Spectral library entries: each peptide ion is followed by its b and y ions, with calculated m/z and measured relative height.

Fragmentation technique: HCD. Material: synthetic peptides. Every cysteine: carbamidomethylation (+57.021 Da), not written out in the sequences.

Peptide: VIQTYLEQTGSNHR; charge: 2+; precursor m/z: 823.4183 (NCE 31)
175.119	230	y1
213.160	310	b2
312.178	140	y2
341.218	290	b3
426.221	60	y3
442.266	200	b4
513.253	110	y4
521.257	60	y9++
570.274	400	y5
602.789	80	y10++
605.329	70	b5
653.313	140	y11++
671.322	470	y6
717.342	220	y12++
718.413	50	b6
773.884	90	y13++
799.381	549	y7
928.423	939	y8
1041.507	999	y9
1204.571	609	y10
1305.618	679	y11
1433.677	250	y12

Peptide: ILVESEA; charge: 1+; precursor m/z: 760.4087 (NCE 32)
219.098	60	y2
227.175	999	b2
306.130	120	y3
326.244	260	b3
435.172	70	y4
455.286	110	b4
534.241	40	y5
542.318	30	b5
671.361	20	b6

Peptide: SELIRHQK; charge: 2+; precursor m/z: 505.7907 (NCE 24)
147.113	999	y1
217.082	250	b2
275.171	166	y2
330.166	166	b3
397.753	416	y6++
432.738	416	b7++
568.331	166	y4
599.351	83	b5
681.415	166	y5
736.410	333	b6
794.500	250	y6
864.469	166	b7

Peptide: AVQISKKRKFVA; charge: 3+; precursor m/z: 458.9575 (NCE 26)
171.113	120	b2
299.171	40	b3
438.793	10	y7++
482.309	90	y8++
538.851	280	y9++
593.875	210	b10++
602.880	999	y10++
643.409	30	b11++
652.414	100	y11++
748.483	10	y6
963.610	30	y8

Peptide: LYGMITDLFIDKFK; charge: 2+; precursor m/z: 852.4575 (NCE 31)
147.113	80	y1
277.155	310	b2
294.181	150	y2
334.176	999	b3
422.276	230	y3
465.217	300	b4
537.303	240	y4
563.811	50	y9++
578.301	60	b5
620.353	90	y10++
650.387	150	y5
679.348	10	b6
685.873	90	y11++
705.870	20	b12++
714.384	300	y12++
794.375	50	b7
795.915	230	y13++
797.456	250	y6
907.459	20	b8
910.540	240	y7
1025.567	290	y8
1054.528	30	b9
1126.614	899	y9
1239.698	470	y10
1282.639	50	b11
1370.739	70	y11
1410.734	30	b12
1427.760	460	y12
1590.824	30	y13

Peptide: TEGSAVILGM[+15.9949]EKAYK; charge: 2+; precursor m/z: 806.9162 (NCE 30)
147.113	250	y1
231.098	500	b2
288.119	200	b3
310.176	170	y2
375.151	140	b4
381.213	190	y3
446.188	310	b5
509.308	150	y4
545.257	390	b6
584.326	50	y10++
619.844	40	y11++
638.351	70	y5
658.341	230	b7
663.360	40	y12++
691.871	290	y13++
785.386	70	y6
842.408	949	y7
955.492	829	y8
1068.576	999	y9
1167.644	420	y10
1238.681	160	y11
1325.713	40	y12

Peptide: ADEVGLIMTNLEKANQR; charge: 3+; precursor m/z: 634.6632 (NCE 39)
175.119	649	y1
187.071	999	b2
303.178	90	y2
316.114	669	b3
417.220	160	y3
429.743	70	y7++
488.258	440	y4
537.289	310	y9++
602.809	290	y10++
616.353	480	y5
659.351	160	y11++
744.404	140	y13++
745.395	679	y6
858.479	300	y7
972.522	440	y8
1073.570	500	y9
1204.610	549	y10
1317.694	90	y11

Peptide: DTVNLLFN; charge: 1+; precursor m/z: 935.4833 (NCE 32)
217.082	290	b2
280.129	220	y2
316.150	170	b3
430.193	849	b4
543.277	999	b5
656.361	190	b6

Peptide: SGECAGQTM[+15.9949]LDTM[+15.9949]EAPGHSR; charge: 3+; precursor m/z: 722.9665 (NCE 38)
145.061	160	b2
175.119	80	y1
262.151	130	y2
274.103	140	b3
277.146	90	y5++
312.664	10	y6++
399.210	60	y3
456.231	100	y4
505.171	40	b5
553.284	999	y5
562.193	10	b6
624.321	320	y6
753.364	210	y7
900.399	60	y8
1001.447	80	y9
1116.474	70	y10
1229.558	60	y11

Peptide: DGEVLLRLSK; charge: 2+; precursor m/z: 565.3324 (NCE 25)
302.098	500	b3
507.819	999	y9++
616.414	250	y5
729.498	749	y6
828.567	250	y7

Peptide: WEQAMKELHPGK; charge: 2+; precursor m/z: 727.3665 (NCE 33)
147.113	140	y1
204.134	170	y2
301.187	999	y3
316.129	160	b2
438.246	50	y4
444.188	60	b3
551.330	60	y5
569.805	50	y10++
808.468	100	y7
903.403	40	b7
939.508	120	y8
1010.545	130	y9
1016.487	70	b8
1138.604	60	y10
1153.546	270	b9